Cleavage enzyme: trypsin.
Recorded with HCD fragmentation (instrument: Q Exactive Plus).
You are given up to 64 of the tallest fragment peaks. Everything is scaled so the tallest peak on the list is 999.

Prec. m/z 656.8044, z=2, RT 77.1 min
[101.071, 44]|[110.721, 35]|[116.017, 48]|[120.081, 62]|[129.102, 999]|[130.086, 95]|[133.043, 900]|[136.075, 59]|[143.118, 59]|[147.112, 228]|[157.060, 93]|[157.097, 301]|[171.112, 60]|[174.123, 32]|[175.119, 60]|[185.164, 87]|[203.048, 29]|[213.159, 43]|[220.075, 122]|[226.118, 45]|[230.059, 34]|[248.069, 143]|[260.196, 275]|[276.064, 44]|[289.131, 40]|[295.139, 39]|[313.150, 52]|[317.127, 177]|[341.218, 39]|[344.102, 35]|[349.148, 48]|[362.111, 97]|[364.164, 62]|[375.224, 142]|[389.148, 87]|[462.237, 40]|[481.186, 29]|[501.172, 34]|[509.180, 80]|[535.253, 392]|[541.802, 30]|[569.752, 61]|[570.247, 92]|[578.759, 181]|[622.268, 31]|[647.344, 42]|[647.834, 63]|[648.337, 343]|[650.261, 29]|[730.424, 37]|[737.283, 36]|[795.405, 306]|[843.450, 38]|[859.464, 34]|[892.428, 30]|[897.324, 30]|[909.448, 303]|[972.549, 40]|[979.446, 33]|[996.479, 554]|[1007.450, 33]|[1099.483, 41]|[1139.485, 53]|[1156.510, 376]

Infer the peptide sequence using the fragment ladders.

Precursor at m/z 656.8044 and 2+, hence neutral mass 1311.594 Da.

y ladder (C-terminus first), start = water + proton (19.018):
y1 147.112: +128.094 = K
y2 260.196: +113.084 = L/I
y3 375.224: +115.028 = D
y4 535.253: +160.029 = C(+57.02)
y5 648.337: +113.084 = L/I
y6 795.405: +147.068 = F
y7 909.448: +114.043 = N
y8 996.479: +87.031 = S
y9 1156.510: +160.031 = C(+57.02)
Taking the last y ion from MH+ leaves 156.09 = a mass that would fit R, or G + V

From a start of one proton (1.007), the b ions read from the N-terminal end:
b ion 157.097: +156.090 = a mass that would fit R, or G + V
b ion 317.127: +160.030 = C(+57.02)

So far the sequence reads [156.090]C(cam)SNFLC(cam)DLK, with masses in place of the unread parts. Any L could be I.

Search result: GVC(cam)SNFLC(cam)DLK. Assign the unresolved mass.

GV accounts for the 156.090 gap (calc. 156.090).
Its calculated mass is 1311.595 Da, and the precursor gives 1311.594.

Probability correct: 99%
Marked peaks:
147.112  y1
260.196  y2
375.224  y3
535.253  y4
648.337  y5
795.405  y6
909.448  y7
996.479  y8
1156.510  y9
578.759  y9++
157.097  b2
317.127  b3
130.086  y1-NH3
892.428  y7-NH3
979.446  y8-NH3
1139.485  y9-NH3
569.752  y9-H2O++
570.247  y9-NH3++
501.172  b5-NH3
129.102  a2
289.131  a3
220.075  internal C(cam)S-CO
230.059  internal C(cam)S-H2O
248.069  internal C(cam)S
276.064  internal C(cam)D
344.102  internal C(cam)SN-H2O
349.148  internal SNF
362.111  internal C(cam)SN
389.148  internal LC(cam)D
462.237  internal SNFL
509.180  internal C(cam)SNF
120.081  imm F
133.043  imm C(cam)